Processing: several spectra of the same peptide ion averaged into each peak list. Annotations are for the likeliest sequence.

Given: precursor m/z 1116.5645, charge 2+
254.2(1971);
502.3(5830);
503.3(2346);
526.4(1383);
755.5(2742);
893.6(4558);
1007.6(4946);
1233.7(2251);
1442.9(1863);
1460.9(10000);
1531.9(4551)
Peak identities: y9+ 893.6; y10+ 1007.6; y12+ 1233.7; y14-NH3+ 1442.9; b3-H2O+ 254.2; b7-H2O+ 755.5
Likeliest peptide: GTLPWM(ox)APELLNGSSSLVSEK - 0.55; GTLPW(ox)MAPELLNGSSSLVSEK - 0.05
Same sequence; the site is what is uncertain.

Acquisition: Derived from Zea mays. Peptide fragmentation: HCD. The fragment scans are low resolution (about ±0.5 m/z).